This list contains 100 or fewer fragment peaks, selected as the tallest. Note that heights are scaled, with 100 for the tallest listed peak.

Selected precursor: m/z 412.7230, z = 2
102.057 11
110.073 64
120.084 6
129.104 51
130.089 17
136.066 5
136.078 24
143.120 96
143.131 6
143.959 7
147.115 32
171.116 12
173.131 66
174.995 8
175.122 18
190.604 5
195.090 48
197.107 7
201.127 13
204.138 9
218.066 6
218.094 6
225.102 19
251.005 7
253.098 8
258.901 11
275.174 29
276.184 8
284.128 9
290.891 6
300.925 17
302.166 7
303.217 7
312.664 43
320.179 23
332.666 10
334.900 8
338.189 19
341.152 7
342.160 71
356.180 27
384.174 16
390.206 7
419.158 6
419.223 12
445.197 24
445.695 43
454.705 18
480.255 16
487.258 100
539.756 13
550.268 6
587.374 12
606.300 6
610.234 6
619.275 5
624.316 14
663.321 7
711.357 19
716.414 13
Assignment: ISHPDAGK [confident]
PTMs: none
Precursor mass error: +15.3 ppm
Intensity explained: 47%
Observed mass: 823.431 Da
Order not fixed by the main ion series: none
Ion assignments:
  147.115 y(1)
  204.138 y(2)
  275.174 y(3)
  390.206 y(4)
  487.258 y(5)
  624.316 y(6)
  312.664 y(6)++
  711.357 y(7)
  356.180 y(7)++
  201.127 b(2)
  338.189 b(3)
  550.268 b(5)
  129.104 y(1)-H2O
  130.089 y(1)-NH3
  606.300 y(6)-H2O
  320.179 b(3)-H2O
  173.131 a(2)
  284.128 internal PDA
  341.152 internal PDAG
  110.073 imm H

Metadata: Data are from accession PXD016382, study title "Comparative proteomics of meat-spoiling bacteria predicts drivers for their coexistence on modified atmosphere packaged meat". Digestion: trypsin. MS instrument: Q Exactive HF-X | fragmentation: HCD.